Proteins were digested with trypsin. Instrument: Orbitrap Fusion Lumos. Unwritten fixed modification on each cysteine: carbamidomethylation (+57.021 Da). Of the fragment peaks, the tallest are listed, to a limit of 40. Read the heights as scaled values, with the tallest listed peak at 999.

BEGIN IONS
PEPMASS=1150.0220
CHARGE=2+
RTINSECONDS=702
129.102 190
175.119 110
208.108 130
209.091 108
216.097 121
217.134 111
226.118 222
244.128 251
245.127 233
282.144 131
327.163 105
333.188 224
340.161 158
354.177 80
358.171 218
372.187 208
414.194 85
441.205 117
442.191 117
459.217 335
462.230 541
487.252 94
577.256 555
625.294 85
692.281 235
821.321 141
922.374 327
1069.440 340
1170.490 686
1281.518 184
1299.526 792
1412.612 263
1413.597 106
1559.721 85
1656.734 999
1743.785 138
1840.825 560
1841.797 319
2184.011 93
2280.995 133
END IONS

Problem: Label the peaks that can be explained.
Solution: {"y1": 175.119, "y3": 333.188, "y4": 462.230, "y5": 577.256, "y6": 692.281, "y7": 821.321, "y8": 922.374, "y9": 1069.440, "y10": 1170.490, "y11": 1299.526, "y12": 1412.612, "y14": 1656.734, "y16": 1840.825, "y19": 2184.011, "b2": 244.128, "b3": 358.171, "b4": 459.217, "y2-NH3": 245.127, "y11-H2O": 1281.518, "b2-H2O": 226.118, "b3-H2O": 340.161, "b4-H2O": 441.205, "b4-NH3": 442.191, "b6-H2O": 625.294, "internal NT": 216.097, "internal PSP": 282.144, "internal PFIE": 487.252}

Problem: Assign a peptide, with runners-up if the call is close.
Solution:
1. DKNTPSPFIETFTEDDEASR: 0.99

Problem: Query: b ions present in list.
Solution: b2, b3 and b4.

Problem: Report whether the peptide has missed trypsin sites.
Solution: 1 found, after K2.

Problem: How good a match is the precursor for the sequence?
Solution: Referenced to the computed m/z of 1150.0217, the error is +0.3 ppm.

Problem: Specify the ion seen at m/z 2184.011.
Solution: m/z 2184.011: y19, the last 19 residues (KNTPSPFIETFTEDDEASR), charge 1+.